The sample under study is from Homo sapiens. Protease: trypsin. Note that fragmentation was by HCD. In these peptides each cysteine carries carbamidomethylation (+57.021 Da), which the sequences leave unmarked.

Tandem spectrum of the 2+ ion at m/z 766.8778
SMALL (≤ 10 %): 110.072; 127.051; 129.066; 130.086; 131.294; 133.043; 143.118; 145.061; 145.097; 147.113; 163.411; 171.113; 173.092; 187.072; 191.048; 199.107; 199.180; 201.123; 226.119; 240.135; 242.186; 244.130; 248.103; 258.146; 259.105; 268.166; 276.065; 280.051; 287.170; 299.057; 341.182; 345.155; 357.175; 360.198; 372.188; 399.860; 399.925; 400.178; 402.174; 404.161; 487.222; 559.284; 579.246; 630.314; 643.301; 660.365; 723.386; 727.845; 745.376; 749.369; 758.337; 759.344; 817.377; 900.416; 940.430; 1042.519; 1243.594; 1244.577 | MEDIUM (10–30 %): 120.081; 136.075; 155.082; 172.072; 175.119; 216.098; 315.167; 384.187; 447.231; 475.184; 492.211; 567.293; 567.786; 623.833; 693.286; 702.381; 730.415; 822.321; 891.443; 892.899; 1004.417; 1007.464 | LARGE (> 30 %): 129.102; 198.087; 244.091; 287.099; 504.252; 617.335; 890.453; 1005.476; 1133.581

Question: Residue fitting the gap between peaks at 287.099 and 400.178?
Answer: Spacing 113.079 -> leucine or isoleucine (L/I), residue mass 113.084.

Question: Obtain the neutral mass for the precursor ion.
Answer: Mass (neutral) 1531.741 Da, computed as (m/z − 1.00728) × 2.

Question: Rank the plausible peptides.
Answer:
1. [+43.0058]-GADIKDCLIGSGQR (0.99)

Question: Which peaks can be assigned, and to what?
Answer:
* 1005.476 = y9
* 287.099 = b3
* 504.252 = y5
* 890.453 = y8
* 1133.581 = y10
* 617.335 = y6
* 567.293 = y10++
* 175.119 = y1
* 730.415 = y7
* 172.072 = b2
* 623.833 = y11++
* 447.231 = y4
* 315.167 = internal-IGSG
* 240.135 = internal-IGS-H2O
* 360.198 = y3
* 372.188 = a4
* 133.043 = imm. C(cam)
* 487.222 = y5-NH3
* 400.178 = b4
* 643.301 = b6
* 259.105 = a3
* 258.146 = internal-IGS
* 404.161 = internal-KDC
* 402.174 = b7++

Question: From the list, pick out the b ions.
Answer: b2, b3, b4, b6 and b7.